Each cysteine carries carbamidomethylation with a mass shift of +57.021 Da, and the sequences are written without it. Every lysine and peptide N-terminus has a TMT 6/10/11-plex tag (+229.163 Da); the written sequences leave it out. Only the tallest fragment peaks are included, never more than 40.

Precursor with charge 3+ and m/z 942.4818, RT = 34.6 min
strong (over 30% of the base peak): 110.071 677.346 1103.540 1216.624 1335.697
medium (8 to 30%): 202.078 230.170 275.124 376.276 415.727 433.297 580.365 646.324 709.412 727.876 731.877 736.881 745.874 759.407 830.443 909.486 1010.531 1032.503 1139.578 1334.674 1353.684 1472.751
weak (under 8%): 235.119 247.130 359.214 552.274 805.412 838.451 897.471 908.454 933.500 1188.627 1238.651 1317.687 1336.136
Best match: EASELASDAIHHPVETAEEFGK (99%)
Chemical formula: C118[13C]8H195N29[15N]2O42 | Error: -1.7 ppm | Observed mass: 2824.424 Da | Residues the ladder does not order: A2-E4, S7-D8
Fragment assignments: y10 1335.697, H immonium 110.071, b10 1216.624, b9 1103.540, b11++ 677.346, y11-H2O++ 727.876, b8 1032.503, b12++ 745.874, tag ion 230.170, y11++ 736.881, b11 1353.684, y3 580.365, b5 759.407, b4 646.324, y7 1010.531, y1 376.276, y2 433.297, b6 830.443, y8 1139.578, y6 909.486, y4 709.412, int HH 275.124, y11 1472.751, y9 1238.651, y5 838.451, int HP 235.119, int HH-CO 247.130, y12++ 805.412, b1 359.214, y10-H2O 1317.687, a10 1188.627, b15++ 908.454, y14++ 897.471

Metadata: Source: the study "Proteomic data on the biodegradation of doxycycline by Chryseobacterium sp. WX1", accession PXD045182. Material from Chryseobacterium sp. P567 was analysed. Sample details: strain: WX1; material: cells; time: 24 h; medium: doxycycline degradation medium. Proteins were subjected to digestion with trypsin. Mass spectrometer: Orbitrap Exploris 480. Fragmentation method: HCD.